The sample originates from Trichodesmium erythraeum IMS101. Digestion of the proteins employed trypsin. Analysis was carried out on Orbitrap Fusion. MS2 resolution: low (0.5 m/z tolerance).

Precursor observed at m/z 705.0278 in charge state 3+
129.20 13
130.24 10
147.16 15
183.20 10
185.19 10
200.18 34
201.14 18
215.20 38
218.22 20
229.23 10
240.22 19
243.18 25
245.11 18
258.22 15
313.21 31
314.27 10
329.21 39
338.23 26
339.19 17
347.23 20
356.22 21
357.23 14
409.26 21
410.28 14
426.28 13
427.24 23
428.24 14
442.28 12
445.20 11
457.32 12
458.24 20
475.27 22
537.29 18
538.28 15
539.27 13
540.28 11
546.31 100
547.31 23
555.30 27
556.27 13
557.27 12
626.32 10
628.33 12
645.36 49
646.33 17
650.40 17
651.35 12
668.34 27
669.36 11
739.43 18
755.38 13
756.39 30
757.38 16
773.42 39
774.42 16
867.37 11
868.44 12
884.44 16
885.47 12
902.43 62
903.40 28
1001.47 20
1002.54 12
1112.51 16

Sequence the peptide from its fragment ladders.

In neutral form, the 3+ precursor at m/z 705.0278 has a mass of 2112.062 Da.

The y ladder begins at 19.018 (water plus a proton) and is read from the C-terminus:
y1 147.16: +128.14 = K/Q
y2 218.22: +71.06 = A
y3 347.23: +129.01 = E
y4 475.27: +128.04 = K/Q
y5 546.31: +71.04 = A
y6 645.36: +99.05 = V
y7 773.42: +128.06 = K/Q
y8 902.43: +129.01 = E
y9 1001.47: +99.04 = V
How far from the last y ion to MH+? 1111.60 = an open gap

Starting from a proton (1.007), the b series reads from the N-terminus:
b2 243.18: +242.17 = possibly E + L/I, or K/Q + N (order not shown)
b3 356.22: +113.04 = L/I
b4 427.24: +71.02 = A
b5 555.30: +128.06 = K/Q
b6 668.34: +113.04 = L/I
b7 739.43: +71.09 = A
b8 868.44: +129.01 = E
b10 1112.51: +244.07 = possibly D + E, or F + P, or L/I + M, or M(+15.99) + P (order not shown)

Putting the steps together: <gap 242.17>LA(K/Q)LAE<gap 244.07>VE(K/Q)VA(K/Q)EA(K/Q). This is not a full sequence. Read L as L or I.

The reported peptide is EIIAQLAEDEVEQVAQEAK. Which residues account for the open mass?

242.17 Da is EI, whose residues add up to 242.127.
244.07 Da is DE, whose residues add up to 244.070.
Its calculated mass is 2112.059 Da, and the precursor gives 2112.062.

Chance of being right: 0.99
Peak identities:
* 147.16 = y1
* 200.18 = y2-H2O
* 215.20 = a2
* 218.22 = y2
* 243.18 = b2
* 329.21 = y3-H2O
* 338.23 = b3-H2O
* 347.23 = y3
* 356.22 = b3
* 409.26 = b4-H2O
* 427.24 = b4
* 458.24 = y4-NH3
* 475.27 = y4
* 537.29 = b5-H2O
* 546.31 = y5
* 547.31 = y5 M+1
* 555.30 = b5
* 556.27 = b5 M+1
* 628.33 = y6-NH3
* 645.36 = y6
* 646.33 = y6 M+1
* 650.40 = b6-H2O
* 668.34 = b6
* 669.36 = b6 M+1
* 739.43 = b7
* 755.38 = y7-H2O
* 756.39 = y7-NH3
* 757.38 = y7-NH3 M+1
* 773.42 = y7
* 774.42 = y7 M+1
* 868.44 = b8
* 884.44 = y8-H2O or b16^2+
* 902.43 = y8
* 903.40 = y8 M+1
* 1001.47 = y9
* 1002.54 = y9 M+1
* 1112.51 = b10